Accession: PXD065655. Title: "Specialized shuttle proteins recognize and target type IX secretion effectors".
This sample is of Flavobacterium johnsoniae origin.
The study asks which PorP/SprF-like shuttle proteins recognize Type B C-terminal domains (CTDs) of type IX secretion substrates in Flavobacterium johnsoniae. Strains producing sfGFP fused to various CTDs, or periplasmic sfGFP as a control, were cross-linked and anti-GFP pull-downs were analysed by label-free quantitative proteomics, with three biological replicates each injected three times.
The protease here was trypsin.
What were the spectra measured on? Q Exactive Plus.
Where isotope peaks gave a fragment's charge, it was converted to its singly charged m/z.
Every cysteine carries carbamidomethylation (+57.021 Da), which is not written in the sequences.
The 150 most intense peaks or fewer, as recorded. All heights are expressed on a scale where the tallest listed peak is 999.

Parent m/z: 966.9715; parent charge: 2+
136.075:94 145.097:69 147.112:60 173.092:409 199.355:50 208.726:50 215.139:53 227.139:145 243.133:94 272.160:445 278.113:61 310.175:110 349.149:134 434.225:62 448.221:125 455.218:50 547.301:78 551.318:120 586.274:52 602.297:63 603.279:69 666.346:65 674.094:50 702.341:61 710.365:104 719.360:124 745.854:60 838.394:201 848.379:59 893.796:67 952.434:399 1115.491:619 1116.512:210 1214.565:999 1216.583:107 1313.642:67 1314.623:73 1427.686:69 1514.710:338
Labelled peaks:
y10: 1214.565
y9: 1115.491
b3: 272.160
b2: 173.092
y8: 952.434
y13: 1514.710
y7: 838.394
internal FSN: 349.149
internal VFSN: 448.221
y4: 551.318
y2: 310.175
immonium Y: 136.075
y12: 1427.686
b6-NH3: 603.279
a2: 145.097
y11: 1313.642
y5: 666.346
b6-H2O: 602.297
b7-NH3: 702.341
internal YN: 278.113
y1: 147.112
Match: TAVFSNVVYNGDDQIYK
Estimated confidence: 99%
Other contenders: none
PTMs: none; Monoisotopic mass: 1931.9265 Da; Precursor mass error: +1.0 ppm; Backbone bonds with an ion: 13 of 16; Observed mass: 1931.928 Da; Residues the ladder does not order: T1-A2, G11-D12, Q14-I15